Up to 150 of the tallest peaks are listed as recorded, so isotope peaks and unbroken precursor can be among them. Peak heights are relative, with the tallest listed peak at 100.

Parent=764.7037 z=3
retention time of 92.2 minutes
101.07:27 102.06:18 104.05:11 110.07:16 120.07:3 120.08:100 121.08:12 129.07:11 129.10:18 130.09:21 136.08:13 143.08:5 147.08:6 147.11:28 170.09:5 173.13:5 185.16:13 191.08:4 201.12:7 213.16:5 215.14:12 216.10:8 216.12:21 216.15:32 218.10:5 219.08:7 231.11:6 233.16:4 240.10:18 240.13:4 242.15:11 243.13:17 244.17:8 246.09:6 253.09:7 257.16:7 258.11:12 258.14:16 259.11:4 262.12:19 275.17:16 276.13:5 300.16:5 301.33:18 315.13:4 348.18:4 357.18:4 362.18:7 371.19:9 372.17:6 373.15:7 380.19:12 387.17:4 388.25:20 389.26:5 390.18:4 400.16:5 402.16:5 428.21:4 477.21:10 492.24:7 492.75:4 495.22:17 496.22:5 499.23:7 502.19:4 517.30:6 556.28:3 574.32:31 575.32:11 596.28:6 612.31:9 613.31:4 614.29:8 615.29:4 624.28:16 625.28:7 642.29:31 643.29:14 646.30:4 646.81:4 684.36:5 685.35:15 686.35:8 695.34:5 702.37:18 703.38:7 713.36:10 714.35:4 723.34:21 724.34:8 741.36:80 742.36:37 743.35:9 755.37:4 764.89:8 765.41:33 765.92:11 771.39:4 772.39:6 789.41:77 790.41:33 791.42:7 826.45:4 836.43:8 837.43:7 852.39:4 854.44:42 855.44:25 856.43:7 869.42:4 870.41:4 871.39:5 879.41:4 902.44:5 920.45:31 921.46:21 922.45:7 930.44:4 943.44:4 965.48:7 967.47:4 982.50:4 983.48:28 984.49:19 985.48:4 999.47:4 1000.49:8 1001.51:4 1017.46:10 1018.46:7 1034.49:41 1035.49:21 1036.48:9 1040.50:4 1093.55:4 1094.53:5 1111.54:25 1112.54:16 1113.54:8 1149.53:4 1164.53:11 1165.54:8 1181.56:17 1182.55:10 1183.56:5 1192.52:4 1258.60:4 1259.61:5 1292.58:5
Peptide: EIHDFVLEQFNMSQGELQK, very high
Elemental formula: C101H154N26O33S; Calculated mass: 2291.0892 Da; Precursor mass error: +0.0 ppm; Matched intensity: 78%; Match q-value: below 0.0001; Stretches of unproven order: E1-I2
Identified fragments:
147.11: y1
275.17: y2
388.25: y3
517.30: y4
574.32: y5
702.37: y6
789.41: y7
920.45: y8
1034.49: y9
1181.56: y10
243.13: b2
380.19: b3
495.22: b4
642.29: b5
741.36: b6
854.44: b7
983.48: b8
492.24: b8++
1111.54: b9
1258.60: b10
129.10: y1-H2O
130.09: y1-NH3
257.16: y2-H2O
258.14: y2-NH3
684.36: y6-H2O
685.35: y6-NH3
771.39: y7-H2O
772.39: y7-NH3
902.44: y8-H2O
1017.46: y9-NH3
1164.53: y10-NH3
1292.58: y11-NH3
646.30: y11-H2O++
362.18: b3-H2O
477.21: b4-H2O
624.28: b5-H2O
723.34: b6-H2O
836.43: b7-H2O
965.48: b8-H2O
743.35: b12-H2O++
102.06: a1
215.14: a2
614.29: a5
713.36: a6
826.45: a7
185.16: internal VL-CO
191.08: internal MS-CO
213.16: internal VL
216.10: internal SQ
218.10: internal NM-CO
219.08: internal MS
240.10: internal EQ-H2O
242.15: internal LQ
246.09: internal NM
253.09: internal HD
258.11: internal EQ
262.12: internal FN
276.13: internal QF
300.16: internal GEL
315.13: internal QGE
371.19: internal LEQ
390.18: internal QFN
400.16: internal HDF
402.16: internal SQGE
428.21: internal QGEL
499.23: internal HDFV
101.07: Q immonium
104.05: M immonium
110.07: H immonium
120.08: F immonium
121.08: F immonium M+1
389.26: y3 M+1
492.75: b8++ M+1
496.22: b4 M+1
575.32: y5 M+1
625.28: b5-H2O M+1
643.29: b5 M+1
686.35: y6-NH3 M+1
703.38: y6 M+1
724.34: b6-H2O M+1
742.36: b6 M+1
790.41: y7 M+1
791.42: y7 M+2
837.43: b7-H2O M+1
855.44: b7 M+1
921.46: y8 M+1
922.45: y8 M+2
1018.46: y9-NH3 M+1
1035.49: y9 M+1
1112.54: b9 M+1
1113.54: b9 M+2
1182.55: y10 M+1
1259.61: b10 M+1

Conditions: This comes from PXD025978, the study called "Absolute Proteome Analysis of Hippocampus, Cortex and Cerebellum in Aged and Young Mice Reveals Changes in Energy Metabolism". In terms of species, the sample is from Mus musculus. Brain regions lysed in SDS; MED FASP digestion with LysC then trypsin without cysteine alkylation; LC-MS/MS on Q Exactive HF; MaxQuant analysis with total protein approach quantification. Sample conditions: strain: C57BL/10J; extract: SDS lysate, MED FASP LysC and trypsin digest. Digestion enzyme: trypsin. Note that the data were acquired on Q Exactive HF with HCD fragmentation.